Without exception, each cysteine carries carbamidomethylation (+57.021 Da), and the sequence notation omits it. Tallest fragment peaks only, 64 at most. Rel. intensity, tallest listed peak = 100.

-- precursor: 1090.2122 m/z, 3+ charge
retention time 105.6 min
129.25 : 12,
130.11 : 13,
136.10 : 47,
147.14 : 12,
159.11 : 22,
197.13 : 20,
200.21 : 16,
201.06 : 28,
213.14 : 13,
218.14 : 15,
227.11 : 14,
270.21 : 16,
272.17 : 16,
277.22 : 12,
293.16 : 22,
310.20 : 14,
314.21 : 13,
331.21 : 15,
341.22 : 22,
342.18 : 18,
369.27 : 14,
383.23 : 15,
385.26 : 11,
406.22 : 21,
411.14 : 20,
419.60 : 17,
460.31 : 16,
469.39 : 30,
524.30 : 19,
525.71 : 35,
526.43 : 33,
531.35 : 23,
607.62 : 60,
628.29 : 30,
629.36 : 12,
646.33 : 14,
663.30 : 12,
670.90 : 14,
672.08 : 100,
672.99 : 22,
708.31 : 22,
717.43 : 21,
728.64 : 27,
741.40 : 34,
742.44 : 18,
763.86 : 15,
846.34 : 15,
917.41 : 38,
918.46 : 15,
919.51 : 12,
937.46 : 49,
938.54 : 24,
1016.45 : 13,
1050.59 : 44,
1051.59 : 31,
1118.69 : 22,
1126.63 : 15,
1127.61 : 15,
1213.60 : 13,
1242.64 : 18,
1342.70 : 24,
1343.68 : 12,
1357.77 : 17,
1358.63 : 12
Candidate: QRLDDLPVLYELAAEAGGPDEVAEADAELAK
Confidence: high, 99%
Not ruled out: none
Modified residues: none
Chemical formula: C142H226N36O52
Mass error: +0.0 ppm
From protein: Peptide chain release factor 2 (prfB, A0QU58)
Species: Mycolicibacterium smegmatis
Stretches of unproven order: Q1-D5, P7-V8, A13-G18, P19-E21
Peak labels: y(1)-NH3 at 130.11, imm. Y at 136.10, y(1) at 147.14, y(2) at 218.14, y(3)-NH3 at 314.21, y(3) at 331.21, y(4) at 460.31, b(8)^2 at 469.39, b(9)^2 at 525.71, y(5) at 531.35, b(10)^2 at 607.62, b(5) at 628.29, y(6) at 646.33, b(11)^2 at 672.08, y(7) at 717.43, b(12)^2 at 728.64, b(6) at 741.40, b(6)+i at 742.44, y(8) at 846.34, y(9) at 917.41, y(9)+i at 918.46, b(8) at 937.46, b(8)+i at 938.54, y(10) at 1016.45, b(9) at 1050.59, b(9)+i at 1051.59, b(10) at 1213.60, y(12)-H2O at 1242.64, b(11) at 1342.70, b(11)+i at 1343.68, y(13) at 1357.77, y(13)+i at 1358.63

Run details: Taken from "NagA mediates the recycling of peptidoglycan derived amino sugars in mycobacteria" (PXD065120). Biological source: Mycolicibacterium smegmatis. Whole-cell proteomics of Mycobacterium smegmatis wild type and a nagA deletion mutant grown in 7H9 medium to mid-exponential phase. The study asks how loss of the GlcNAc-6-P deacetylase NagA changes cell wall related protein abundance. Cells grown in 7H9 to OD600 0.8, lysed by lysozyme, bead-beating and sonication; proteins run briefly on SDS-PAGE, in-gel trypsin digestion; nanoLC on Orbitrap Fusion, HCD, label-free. Sample conditions: material: whole cells; medium: Middlebrook 7H9; time: mid-exponential phase (OD600 0.8); genotype: nagA deletion mutant. The enzyme used for digestion was trypsin. The mass spectrometer used for acquisition was Orbitrap Fusion. Expect fragment mass errors of up to 0.5 m/z.